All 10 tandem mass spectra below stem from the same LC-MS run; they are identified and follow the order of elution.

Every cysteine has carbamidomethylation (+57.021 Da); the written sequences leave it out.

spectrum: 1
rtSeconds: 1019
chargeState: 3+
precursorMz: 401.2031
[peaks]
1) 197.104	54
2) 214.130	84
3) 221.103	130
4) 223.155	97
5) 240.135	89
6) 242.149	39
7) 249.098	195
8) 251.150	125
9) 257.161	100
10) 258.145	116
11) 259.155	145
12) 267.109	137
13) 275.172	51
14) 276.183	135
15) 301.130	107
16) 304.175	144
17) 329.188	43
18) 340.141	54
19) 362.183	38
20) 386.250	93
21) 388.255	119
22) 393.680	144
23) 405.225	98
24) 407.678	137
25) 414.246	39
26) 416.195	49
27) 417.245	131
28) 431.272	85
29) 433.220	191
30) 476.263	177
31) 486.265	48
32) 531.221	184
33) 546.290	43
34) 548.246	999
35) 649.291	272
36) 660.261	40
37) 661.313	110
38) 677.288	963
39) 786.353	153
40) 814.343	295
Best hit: RFEDEHIQK (99%)
Formula: C52H80N16O17
Monoisotopic mass: 1200.5887 Da
Precursor error: -1.1 ppm
Matched intensity: 74%
Observed mass: 1200.587 Da
Labelled peaks: y2 (275.172) | y3 (388.255) | b2 (304.175) | b3 (433.220) | b4 (548.246) | b5 (677.288) | b6 (814.343) | b6²⁺ (407.678) | y2-H2O (257.161) | y2-NH3 (258.145) | b3-NH3 (416.195) | b4-NH3 (531.221) | b5-NH3 (660.261) | a2 (276.183) | a3 (405.225) | a5 (649.291) | a6 (786.353) | internal HI-CO (223.155) | internal IQ (242.149) | internal EH-H2O (249.098) | internal HI (251.150) | internal EH (267.109)
Apparently also in the isolation window: GRLSKDEIER, charge 3, m/z 401.55; its peaks: b2 (214.130) | b4 (414.246) | y3 (417.245) | y4 (546.290) | y5 (661.313)

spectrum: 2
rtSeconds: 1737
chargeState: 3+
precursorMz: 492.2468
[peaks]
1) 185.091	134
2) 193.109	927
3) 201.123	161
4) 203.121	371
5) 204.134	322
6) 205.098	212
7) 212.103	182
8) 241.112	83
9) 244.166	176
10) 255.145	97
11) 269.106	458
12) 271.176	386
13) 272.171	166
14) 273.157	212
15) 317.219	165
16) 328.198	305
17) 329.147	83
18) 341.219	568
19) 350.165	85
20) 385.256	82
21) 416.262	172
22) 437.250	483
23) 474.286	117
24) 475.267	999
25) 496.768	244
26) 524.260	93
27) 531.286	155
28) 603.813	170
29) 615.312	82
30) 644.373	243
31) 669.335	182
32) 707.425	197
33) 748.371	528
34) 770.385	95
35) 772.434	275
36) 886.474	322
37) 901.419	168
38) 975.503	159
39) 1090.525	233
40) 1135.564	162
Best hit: HMVDNIGRDYVR (90%)
Formula: C62H99N21O19S
Monoisotopic mass: 1473.7147 Da
Precursor error: +2.6 ppm
Matched intensity: 26%
Observed mass: 1473.719 Da
Labelled peaks: y3 (437.250) | y8²⁺ (496.768) | y10²⁺ (603.813) | y11²⁺ (669.335) | b2 (269.106) | y6-NH3 (748.371) | y8-NH3 (975.503) | y9-NH3 (1090.525) | b3-H2O (350.165) | a2 (241.112) | internal VDN (329.147)

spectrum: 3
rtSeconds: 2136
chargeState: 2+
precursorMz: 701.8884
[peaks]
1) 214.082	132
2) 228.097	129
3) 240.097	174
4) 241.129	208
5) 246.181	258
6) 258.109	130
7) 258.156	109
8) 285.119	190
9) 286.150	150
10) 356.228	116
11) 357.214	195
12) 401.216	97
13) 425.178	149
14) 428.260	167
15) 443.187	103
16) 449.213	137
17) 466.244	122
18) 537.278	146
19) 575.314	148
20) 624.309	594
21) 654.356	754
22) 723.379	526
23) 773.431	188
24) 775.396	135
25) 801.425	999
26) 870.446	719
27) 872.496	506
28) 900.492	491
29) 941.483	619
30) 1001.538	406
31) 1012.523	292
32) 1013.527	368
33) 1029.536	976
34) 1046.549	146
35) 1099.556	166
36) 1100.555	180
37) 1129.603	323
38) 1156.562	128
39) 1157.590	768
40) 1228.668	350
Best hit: TRVAPEFVEQVK (99%)
Formula: C63H103N17O19
Monoisotopic mass: 1401.7616 Da
Precursor error: +0.5 ppm
Matched intensity: 56%
Observed mass: 1401.762 Da
Labelled peaks: y2 (246.181) | y9 (1046.549) | b2 (258.156) | b4 (428.260) | b6 (654.356) | b7 (801.425) | b7²⁺ (401.216) | b8 (900.492) | b9 (1029.536) | b10 (1157.590) | y3-H2O (356.228) | y3-NH3 (357.214) | b2-NH3 (241.129) | a7 (773.431) | a8 (872.496) | a9 (1001.538) | a10 (1129.603) | internal EQ-H2O (240.097) | internal EQ (258.109)
Apparently also in the isolation window: TGSGSAAFVSAYQR, charge 2, m/z 701.34; its peaks: y3 (466.244) | y4 (537.278) | y5 (624.309) | y6 (723.379) | y7 (870.446) | y8 (941.483) | y9 (1012.523) | y10 (1099.556)

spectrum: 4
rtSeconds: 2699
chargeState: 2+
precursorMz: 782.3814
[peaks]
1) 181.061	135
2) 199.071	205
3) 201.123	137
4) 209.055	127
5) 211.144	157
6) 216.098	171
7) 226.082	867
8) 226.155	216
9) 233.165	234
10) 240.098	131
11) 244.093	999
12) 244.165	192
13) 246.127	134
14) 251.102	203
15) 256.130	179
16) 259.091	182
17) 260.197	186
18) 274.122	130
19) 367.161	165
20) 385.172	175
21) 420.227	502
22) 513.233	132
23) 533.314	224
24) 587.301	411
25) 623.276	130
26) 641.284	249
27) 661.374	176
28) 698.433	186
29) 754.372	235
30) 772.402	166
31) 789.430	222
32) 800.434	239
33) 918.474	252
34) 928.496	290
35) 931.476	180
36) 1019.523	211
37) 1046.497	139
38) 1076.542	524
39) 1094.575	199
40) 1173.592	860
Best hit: ENFPGTEQQLCLK (99%)
Formula: C67H106N18O23S
Monoisotopic mass: 1562.7399 Da
Precursor error: +5.3 ppm
Matched intensity: 62%
Observed mass: 1562.748 Da
Labelled peaks: y2 (260.197) | y3 (420.227) | y4 (533.314) | y5 (661.374) | y6 (789.430) | y7 (918.474) | y8 (1019.523) | y9 (1076.542) | y10 (1173.592) | y10²⁺ (587.301) | b2 (244.093) | y6-NH3 (772.402) | b2-H2O (226.082) | a2 (216.098) | internal LC-CO (246.127) | internal PGT (256.130) | internal LC (274.122) | internal PGTE (385.172) | internal PGTEQ (513.233)

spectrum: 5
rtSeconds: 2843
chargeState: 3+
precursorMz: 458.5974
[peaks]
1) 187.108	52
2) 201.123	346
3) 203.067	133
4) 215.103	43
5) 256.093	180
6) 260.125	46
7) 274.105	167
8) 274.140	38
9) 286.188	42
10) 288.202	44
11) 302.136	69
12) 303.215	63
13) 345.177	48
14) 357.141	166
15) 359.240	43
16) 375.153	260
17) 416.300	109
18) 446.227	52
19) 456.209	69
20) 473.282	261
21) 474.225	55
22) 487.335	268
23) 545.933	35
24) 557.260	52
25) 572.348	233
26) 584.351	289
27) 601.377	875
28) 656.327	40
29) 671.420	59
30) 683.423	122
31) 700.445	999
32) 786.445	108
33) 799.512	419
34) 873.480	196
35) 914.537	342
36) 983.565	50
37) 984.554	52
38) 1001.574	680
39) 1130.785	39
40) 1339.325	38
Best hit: TVTASDVVNALRK (99%)
Formula: C58H104N18O20
Monoisotopic mass: 1372.7674 Da
Precursor error: +2.1 ppm
Matched intensity: 79%
Observed mass: 1372.770 Da
Labelled peaks: y2 (303.215) | y3 (416.300) | y4 (487.335) | y5 (601.377) | y6 (700.445) | y7 (799.512) | y8 (914.537) | y9 (1001.574) | b2 (201.123) | y2-NH3 (286.188) | y5-NH3 (584.351) | y6-NH3 (683.423) | y9-H2O (983.565) | y9-NH3 (984.554) | b6-H2O (557.260) | b7-H2O (656.327) | internal DV-CO (187.108) | internal SD (203.067) | internal DV (215.103) | internal ASD-H2O (256.093) | internal TAS (260.125) | internal ASD (274.105) | internal SDV (302.136) | internal TASD (375.153)

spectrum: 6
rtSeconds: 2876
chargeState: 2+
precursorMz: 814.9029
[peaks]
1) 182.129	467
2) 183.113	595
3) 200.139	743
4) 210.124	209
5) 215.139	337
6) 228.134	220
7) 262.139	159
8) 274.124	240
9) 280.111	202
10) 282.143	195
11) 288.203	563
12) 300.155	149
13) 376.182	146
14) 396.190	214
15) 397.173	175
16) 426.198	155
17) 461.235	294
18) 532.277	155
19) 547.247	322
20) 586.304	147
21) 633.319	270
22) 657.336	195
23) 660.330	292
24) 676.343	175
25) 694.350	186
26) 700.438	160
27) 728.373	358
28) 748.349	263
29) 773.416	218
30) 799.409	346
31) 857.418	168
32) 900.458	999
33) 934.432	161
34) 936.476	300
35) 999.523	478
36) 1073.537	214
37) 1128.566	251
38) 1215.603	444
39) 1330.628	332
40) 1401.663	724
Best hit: QVADSEVTAAAYTFR (99%)
Formula: C71H109N19O25
Monoisotopic mass: 1627.7842 Da
Precursor error: +4.3 ppm
Matched intensity: 49%
Observed mass: 1627.791 Da
Labelled peaks: y4 (586.304) | y5 (657.336) | y6 (728.373) | y7 (799.409) | y8 (900.458) | y9 (999.523) | y10 (1128.566) | y11 (1215.603) | y12 (1330.628) | y13 (1401.663) | b2 (228.134) | b2-H2O (210.124) | b3-NH3 (282.143) | b4-H2O (396.190) | b4-NH3 (397.173) | a2 (200.139)
Apparently also in the isolation window: ICFNCWDTAGQEK, charge 2, m/z 814.85; its peaks: b2 (274.124) | y4 (461.235) | y5 (532.277) | y6 (633.319) | y7 (748.349) | y8 (934.432)

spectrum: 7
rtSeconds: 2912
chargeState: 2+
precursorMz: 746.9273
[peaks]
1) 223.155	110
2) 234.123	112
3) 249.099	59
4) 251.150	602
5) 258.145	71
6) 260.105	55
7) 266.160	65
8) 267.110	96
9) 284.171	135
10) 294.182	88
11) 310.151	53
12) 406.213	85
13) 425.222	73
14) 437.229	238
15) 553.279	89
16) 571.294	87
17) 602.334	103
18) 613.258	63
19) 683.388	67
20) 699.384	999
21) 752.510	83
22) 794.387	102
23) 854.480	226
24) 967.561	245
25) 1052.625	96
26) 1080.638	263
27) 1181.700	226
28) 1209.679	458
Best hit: DRLQELVLLEHK (90%)
Formula: C66H113N19O20
Monoisotopic mass: 1491.8409 Da
Precursor error: -0.6 ppm
Matched intensity: 28%
Observed mass: 1491.840 Da
Labelled peaks: y2 (284.171) | b7 (854.480) | b8 (967.561) | b9 (1080.638) | b10 (1209.679) | y2-H2O (266.160)

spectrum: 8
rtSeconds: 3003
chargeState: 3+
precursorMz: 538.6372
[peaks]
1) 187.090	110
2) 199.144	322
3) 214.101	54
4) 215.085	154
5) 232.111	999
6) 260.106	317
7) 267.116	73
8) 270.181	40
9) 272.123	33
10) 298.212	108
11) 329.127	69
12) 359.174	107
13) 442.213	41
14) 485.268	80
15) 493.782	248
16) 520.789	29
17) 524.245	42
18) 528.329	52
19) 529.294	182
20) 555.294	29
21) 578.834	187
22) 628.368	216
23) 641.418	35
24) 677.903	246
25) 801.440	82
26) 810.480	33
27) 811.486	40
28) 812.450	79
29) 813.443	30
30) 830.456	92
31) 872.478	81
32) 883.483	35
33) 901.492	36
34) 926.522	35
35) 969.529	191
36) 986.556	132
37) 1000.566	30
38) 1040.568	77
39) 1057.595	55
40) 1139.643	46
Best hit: CVVVVAPACIITRR (90%)
Formula: C69H124N22O18S2
Monoisotopic mass: 1612.8905 Da
Precursor error: -0.5 ppm
Matched intensity: 77%
Observed mass: 1612.890 Da
Labelled peaks: y8 (986.556) | y8²⁺ (493.782) | y9 (1057.595) | y10²⁺ (578.834) | y11²⁺ (628.368) | y12²⁺ (677.903) | b2 (260.106) | b3 (359.174) | y4-NH3 (528.329) | y6-NH3 (801.440) | y7-NH3 (872.478) | y8-NH3 (969.529) | y8-NH3²⁺ (485.268) | y9-NH3 (1040.568) | y9-NH3²⁺ (520.789) | y10-NH3 (1139.643) | a2 (232.111) | internal VV (199.144) | internal VVA (270.181) | internal VVV (298.212) | internal PAC (329.127) | internal PACI (442.213) | internal PACII (555.294)

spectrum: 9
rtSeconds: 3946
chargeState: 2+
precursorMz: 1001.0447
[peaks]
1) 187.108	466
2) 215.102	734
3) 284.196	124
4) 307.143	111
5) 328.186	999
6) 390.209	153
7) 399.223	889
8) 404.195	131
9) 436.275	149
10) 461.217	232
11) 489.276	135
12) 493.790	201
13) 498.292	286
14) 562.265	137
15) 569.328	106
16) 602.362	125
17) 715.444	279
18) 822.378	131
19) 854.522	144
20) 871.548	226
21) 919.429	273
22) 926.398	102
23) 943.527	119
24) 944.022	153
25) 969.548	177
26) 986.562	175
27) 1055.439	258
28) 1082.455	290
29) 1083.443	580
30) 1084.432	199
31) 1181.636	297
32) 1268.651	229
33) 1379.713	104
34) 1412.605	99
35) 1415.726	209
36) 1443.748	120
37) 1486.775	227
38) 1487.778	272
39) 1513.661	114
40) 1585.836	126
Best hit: DVLAVAFSPDDRLIVSAGR (99%)
Formula: C88H145N25O28
Monoisotopic mass: 2000.0691 Da
Precursor error: +2.9 ppm
Matched intensity: 65%
Observed mass: 2000.075 Da
Labelled peaks: y4 (390.209) | y5 (489.276) | y6 (602.362) | y7 (715.444) | y8 (871.548) | y9²⁺ (493.790) | y18²⁺ (943.527) | b2 (215.102) | b3 (328.186) | b4 (399.223) | b5 (498.292) | b6 (569.328) | y8-NH3 (854.522) | y9-NH3 (969.548) | y11-NH3 (1181.636) | y13-NH3 (1415.726) | y14-NH3 (1486.775) | y15-NH3 (1585.836) | a2 (187.108) | internal VLA (284.196) | y18²⁺ M+1 (944.022) | y14-NH3 M+1 (1487.778)

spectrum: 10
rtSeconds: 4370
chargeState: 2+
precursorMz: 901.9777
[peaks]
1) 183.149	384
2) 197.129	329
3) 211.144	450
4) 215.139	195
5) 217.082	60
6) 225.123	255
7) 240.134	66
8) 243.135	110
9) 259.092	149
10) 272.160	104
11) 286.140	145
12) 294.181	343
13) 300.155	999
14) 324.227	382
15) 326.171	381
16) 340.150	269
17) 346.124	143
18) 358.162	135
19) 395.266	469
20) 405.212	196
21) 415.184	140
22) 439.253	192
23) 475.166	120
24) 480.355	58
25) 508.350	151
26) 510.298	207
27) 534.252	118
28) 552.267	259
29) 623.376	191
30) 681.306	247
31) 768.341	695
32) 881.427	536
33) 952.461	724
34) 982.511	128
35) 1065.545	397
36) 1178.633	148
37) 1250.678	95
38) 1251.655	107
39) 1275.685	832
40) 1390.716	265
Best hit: GLEIDPLLALSEEEFK (99%)
Formula: C82H131N17O28
Monoisotopic mass: 1801.9349 Da
Precursor error: +3.3 ppm
Matched intensity: 87%
Observed mass: 1801.941 Da
Labelled peaks: y2 (294.181) | y4 (552.267) | y5 (681.306) | y6 (768.341) | y7 (881.427) | y8 (952.461) | y9 (1065.545) | y10 (1178.633) | y11 (1275.685) | y12 (1390.716) | b3 (300.155) | y3-H2O (405.212) | y4-H2O (534.252) | a3 (272.160) | internal PL-CO (183.149) | internal PL (211.144) | internal LE-CO (215.139) | internal SE (217.082) | internal LE-H2O (225.123) | internal LE (243.135) | internal EE (259.092) | internal PLL (324.227) | internal IDP (326.171) | internal EID-H2O (340.150) | internal SEE (346.124) | internal EID (358.162) | internal PLLA (395.266) | internal IDPL (439.253) | internal SEEE (475.166) | internal PLLAL (508.350)

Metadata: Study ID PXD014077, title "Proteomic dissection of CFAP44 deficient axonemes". The sample was taken from Leishmania mexicana MHOM/GT/2001/U1103. The study asks how loss of the axonemal protein CFAP44 changes the protein composition of the Leishmania mexicana flagellar axoneme. Flagellar skeletons were purified from CFAP44 knockout promastigotes and the parental Cas9 T7 line and compared by label-free quantitative proteomics. Conditions of this sample: strain: MHOM/GT/2001/U1103 Cas9 T7; material: flagellar skeletons (axonemes) of promastigotes; genotype: parental (Cas9 T7); extract: detergent- and salt-insoluble flagellar skeleton fraction. The peptides come from proteins digested with trypsin. Mass spectrometer Q Exactive, fragmentation HCD.